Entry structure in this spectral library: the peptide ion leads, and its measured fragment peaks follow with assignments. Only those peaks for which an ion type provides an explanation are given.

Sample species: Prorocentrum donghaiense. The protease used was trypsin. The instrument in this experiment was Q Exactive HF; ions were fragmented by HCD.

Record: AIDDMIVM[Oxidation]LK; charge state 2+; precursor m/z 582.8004
(104.053,8) imm M
(129.102,11) y1-H2O
(130.086,8) y1-NH3
(147.113,14) y1
(157.133,100) a2
(185.128,22) b2
(201.123,9) int(ID-CO)
(229.117,6) int(ID)
(245.130,5) int(MI)
(260.196,9) y2
(300.155,6) b3
(343.234,8) y3-CH4SO
(362.101,12) int(DDM)
(407.230,13) y3
(442.303,8) y4-CH4SO
(475.182,7) int(IDDM)
(506.301,12) y4
(619.385,7) y5
(750.424,5) y6
(865.452,5) y7
(916.478,16) y8-CH4SO
(980.475,14) y8
Assignment confidence: 90%

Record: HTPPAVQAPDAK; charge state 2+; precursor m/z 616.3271
(110.071,77) imm H
(129.102,25) y1-H2O
(130.086,9) y1-NH3
(147.113,15) y1
(169.097,4) int(PA)
(171.112,4) int(AV)
(200.138,4) y2-H2O
(211.119,22) a2
(213.086,5) int(PD)
(218.149,38) y2
(221.103,5) b2-H2O
(239.113,100) b2
(284.124,5) int(APD)
(365.218,7) int(PPAV)
(430.229,16) y4
(493.276,7) int(PPAVQ)
(497.271,11) y10^2
(501.265,9) y5
(564.313,19) int(PPAVQA)
(607.319,8) prec-H2O^2
(629.320,4) y6
(728.391,4) y7
(784.412,5) b8-H2O
(799.431,5) y8
(896.483,16) y9
(993.534,61) y10
(996.486,4) b10-H2O
Assignment confidence: 99%

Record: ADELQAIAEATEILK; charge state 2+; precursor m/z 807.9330
(101.071,14) imm Q
(102.055,28) imm E
(129.102,24) y1-H2O
(147.112,21) y1
(159.076,44) a2
(187.071,94) b2
(200.102,9) int(QA)
(201.087,8) int(AE)
(215.137,16) int(EL-CO)
(225.122,15) int(EL-H2O)
(242.149,16) int(LQ)
(243.133,25) int(EL)
(245.076,24) int(DE)
(260.195,17) y2
(298.104,12) b3-H2O
(313.186,17) int(LQA)
(316.113,100) b3
(358.158,18) int(DEL)
(373.279,14) y3
(415.216,8) int(ATEI)
(429.197,33) b4
(603.369,9) y5
(628.293,21) b6
(674.404,22) y6
(803.455,27) y7
(874.487,84) y8
(987.572,42) y9
(1058.608,70) y10
(1169.645,14) y11-NH3
(1186.660,25) y11
Assignment confidence: 99%

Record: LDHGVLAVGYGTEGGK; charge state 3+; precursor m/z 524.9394
(110.072,14) imm H
(129.102,81) y1-H2O
(130.086,31) y1-NH3
(131.081,14) y3^2
(136.076,100) imm Y
(143.118,25) int(AV-CO)
(147.113,51) y1
(157.133,18) int(LA-CO)
(159.076,21) int(GT)
(171.112,15) int(AV)
(185.128,12) int(LA)
(193.097,36) int(GY-CO)
(201.123,22) a2
(204.134,18) y2
(221.093,11) int(GY)
(261.155,36) y3
(390.197,14) y4
(423.196,13) b4
(522.265,24) b5
(548.267,54) y6
(635.348,19) b6
(678.391,12) a7
(706.387,36) b7
(711.329,16) y7
(768.351,39) y8
Assignment confidence: 99%